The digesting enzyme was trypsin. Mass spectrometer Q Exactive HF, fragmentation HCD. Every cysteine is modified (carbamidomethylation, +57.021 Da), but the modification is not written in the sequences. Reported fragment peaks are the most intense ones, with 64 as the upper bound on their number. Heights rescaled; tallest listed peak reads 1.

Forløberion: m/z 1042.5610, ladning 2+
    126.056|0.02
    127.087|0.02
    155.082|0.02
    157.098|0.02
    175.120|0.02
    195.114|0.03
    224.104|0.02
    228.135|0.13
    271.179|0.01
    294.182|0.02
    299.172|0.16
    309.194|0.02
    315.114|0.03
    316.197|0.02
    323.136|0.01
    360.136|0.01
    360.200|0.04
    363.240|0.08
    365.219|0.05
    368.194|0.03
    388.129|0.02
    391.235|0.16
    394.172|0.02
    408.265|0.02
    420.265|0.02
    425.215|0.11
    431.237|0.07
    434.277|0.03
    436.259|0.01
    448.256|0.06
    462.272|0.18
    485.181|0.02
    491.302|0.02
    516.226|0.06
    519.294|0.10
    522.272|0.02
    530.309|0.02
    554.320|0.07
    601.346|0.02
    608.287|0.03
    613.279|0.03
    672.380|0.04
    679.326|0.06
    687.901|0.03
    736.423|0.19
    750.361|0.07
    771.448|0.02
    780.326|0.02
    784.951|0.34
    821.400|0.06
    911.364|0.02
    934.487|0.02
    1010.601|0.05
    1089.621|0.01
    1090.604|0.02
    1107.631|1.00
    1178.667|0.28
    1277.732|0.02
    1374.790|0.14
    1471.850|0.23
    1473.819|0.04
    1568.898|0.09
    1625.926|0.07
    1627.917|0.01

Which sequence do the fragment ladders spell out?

With a charge of 2+, the precursor at m/z 1042.5610 amounts to 2083.107 Da as a neutral molecule.

y series, read from the C-terminus, starting from water plus a proton (19.018):
y1 175.120: +156.102 = R
y 360.200: +185.080 = a gap consistent with A + N, or G + Q
y 431.237: +71.037 = A
y 530.309: +99.072 = V
y 601.346: +71.037 = A
y 672.380: +71.034 = A
y 771.448: +99.068 = V
y 1107.631: +336.183 = an unresolved gap
y 1178.667: +71.036 = A
y 1277.732: +99.065 = V
y 1374.790: +97.058 = P
y 1471.850: +97.060 = P
y 1568.898: +97.048 = P
y 1625.926: +57.028 = G
From the final y ion to the whole peptide (MH+): 458.19 = an unresolved gap

b series, N-terminal end first, starting from the mass of a proton (1.007):
b 157.098: +156.091 = a gap consistent with R, or G + V
b 228.135: +71.037 = A
b 299.172: +71.037 = A
b 516.226: +217.054 = a gap consistent with C(+57.02) + G
b 613.279: +97.053 = P

The complement of y 1625.926 lies 160.02 from b 299.172: C(+57.02)

That gives <gap 156.091>AACGPPPVA<gap 336.183>VAAVA<gap 185.080>R; these steps do not settle the rest.

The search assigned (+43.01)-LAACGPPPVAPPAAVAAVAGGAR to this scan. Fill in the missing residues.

(+43.01)-L weighs 156.090, for the gap of 156.091.
PPAA weighs 336.180, for the gap of 336.183.
GGA weighs 185.080, for the gap of 185.080.
Whole peptide: calculated 2083.100 Da, measured 2083.107.

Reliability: 85%
What each peak is:
127.087  GP-CO internal
155.082  GP internal
157.098  b1
175.120  y1
195.114  PP internal
228.135  b2
271.179  a3
294.182  PPV internal
299.172  b3
315.114  CGP internal
360.136  AACG internal
360.200  y4
365.219  PPVA internal
391.235  PPPV internal
431.237  y5
436.259  PPAAV internal
462.272  PPPVA internal
516.226  b5
530.309  y6
554.320  y13++
601.346  y7
613.279  b6
672.380  y8
687.901  y16++
736.423  y17++
771.448  y9
784.951  y18++
1090.604  y13-NH3
1107.631  y13
1178.667  y14
1277.732  y15
1374.790  y16
1471.850  y17
1568.898  y18
1625.926  y19